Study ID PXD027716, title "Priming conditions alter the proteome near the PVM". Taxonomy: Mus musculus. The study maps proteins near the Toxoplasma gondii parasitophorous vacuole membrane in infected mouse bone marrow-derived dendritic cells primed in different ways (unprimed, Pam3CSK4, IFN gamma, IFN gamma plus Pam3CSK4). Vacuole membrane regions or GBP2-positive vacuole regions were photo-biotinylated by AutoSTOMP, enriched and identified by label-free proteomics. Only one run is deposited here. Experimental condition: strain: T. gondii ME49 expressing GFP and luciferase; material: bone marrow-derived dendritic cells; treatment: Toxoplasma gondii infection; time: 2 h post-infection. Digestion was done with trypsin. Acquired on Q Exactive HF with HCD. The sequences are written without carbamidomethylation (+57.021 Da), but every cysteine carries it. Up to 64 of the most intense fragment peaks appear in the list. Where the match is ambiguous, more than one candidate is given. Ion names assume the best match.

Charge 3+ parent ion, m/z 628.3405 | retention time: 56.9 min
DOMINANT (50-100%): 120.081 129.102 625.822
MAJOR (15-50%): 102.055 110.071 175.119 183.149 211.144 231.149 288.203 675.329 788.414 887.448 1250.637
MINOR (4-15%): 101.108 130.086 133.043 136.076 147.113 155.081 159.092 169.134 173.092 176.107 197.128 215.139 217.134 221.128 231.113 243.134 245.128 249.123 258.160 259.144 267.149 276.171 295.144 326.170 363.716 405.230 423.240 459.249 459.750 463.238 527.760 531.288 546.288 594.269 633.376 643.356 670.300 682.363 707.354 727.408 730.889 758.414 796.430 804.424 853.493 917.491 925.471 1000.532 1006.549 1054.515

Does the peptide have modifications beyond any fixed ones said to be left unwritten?
No, none.

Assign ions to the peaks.
175.119 → y1
288.203 → y2
546.288 → y4
675.329 → y5
788.414 → y6
925.471 → y7
463.238 → y7++
1054.515 → y8
527.760 → y8++
1250.637 → y10
625.822 → y10++
682.363 → y11++
730.889 → y12++
804.424 → y13++
276.171 → b2
423.240 → b3
633.376 → b5
258.160 → b2-H2O
259.144 → b2-NH3
405.230 → b3-H2O
101.108 → a1
169.134 → int PV-CO
183.149 → int PI-CO
197.128 → int PV
211.144 → int PI
215.139 → int LE-CO
217.134 → int FP-CO
243.134 → int LE
245.128 → int FP
267.149 → int FF-CO
295.144 → int FF
326.170 → int PVE
102.055 → imm E
110.071 → imm H
120.081 → imm F

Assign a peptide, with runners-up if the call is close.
{"KFFPIPVEHLEEEIR": "99%"}